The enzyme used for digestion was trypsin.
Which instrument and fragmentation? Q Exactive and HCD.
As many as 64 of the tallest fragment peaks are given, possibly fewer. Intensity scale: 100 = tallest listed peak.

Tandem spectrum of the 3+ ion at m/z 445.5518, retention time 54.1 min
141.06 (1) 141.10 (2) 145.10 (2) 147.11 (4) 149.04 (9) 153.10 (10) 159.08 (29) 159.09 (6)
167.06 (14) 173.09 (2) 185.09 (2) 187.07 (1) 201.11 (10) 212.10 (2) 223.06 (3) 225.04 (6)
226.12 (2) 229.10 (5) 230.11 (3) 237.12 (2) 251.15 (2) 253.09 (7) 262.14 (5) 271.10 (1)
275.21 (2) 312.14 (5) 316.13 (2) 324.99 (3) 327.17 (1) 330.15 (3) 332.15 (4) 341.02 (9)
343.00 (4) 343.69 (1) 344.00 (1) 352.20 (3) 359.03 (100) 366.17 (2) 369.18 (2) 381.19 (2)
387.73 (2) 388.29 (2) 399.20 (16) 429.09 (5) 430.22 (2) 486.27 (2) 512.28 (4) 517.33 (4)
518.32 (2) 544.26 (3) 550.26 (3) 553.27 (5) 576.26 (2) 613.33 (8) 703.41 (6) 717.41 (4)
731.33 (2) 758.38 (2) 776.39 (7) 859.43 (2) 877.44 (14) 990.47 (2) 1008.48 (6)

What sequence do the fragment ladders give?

For the precursor at m/z 445.5518 in charge state 3+, the neutral mass is 1333.634 Da.

Reading the y ions from the C-terminus, with water plus a proton (19.018) as the start:
y1 147.11: +128.09 = K
y2 262.14: +115.03 = D
y3 399.20: +137.06 = H
y4 512.28: +113.08 = L/I
y5 613.33: +101.05 = T
y6 776.39: +163.06 = Y
y7 877.44: +101.05 = T
y8 1008.48: +131.04 = M
Remainder from the last y ion to MH+: 326.16 = an unread stretch

The b series goes from the N-terminus, and its starting value is a proton (1.007):
b2 159.08: +158.07 = possibly A + S, or G + T
b3 230.11: +71.03 = A
b4 327.17: +97.06 = P

From these steps alone: <gap 158.07>APMTYTLHDK. Each L may be isoleucine.

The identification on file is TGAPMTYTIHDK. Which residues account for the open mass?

158.07: TG, 158.069 by calculation
Calculated mass 1333.634 Da; observed 1333.634 Da.

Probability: 0.99
Marked peaks: {"b2-H2O": 141.06, "y1": 147.11, "b2": 159.08, "b3-H2O": 212.10, "internal-GAP": 226.12, "b3": 230.11, "y2": 262.14, "internal-PMT-H2O": 312.14, "b4": 327.17, "internal-PMT": 330.15, "internal-IHD": 366.17, "y9^3+": 369.18, "y3-H2O": 381.19, "y3": 399.20, "y7-H2O^2+": 430.22, "y4": 512.28, "y9-H2O^2+": 544.26, "y9^2+": 553.27, "y5": 613.33, "y6-H2O": 758.38, "y6": 776.39, "y7-H2O": 859.43, "y7": 877.44, "y8-H2O": 990.47, "y8": 1008.48}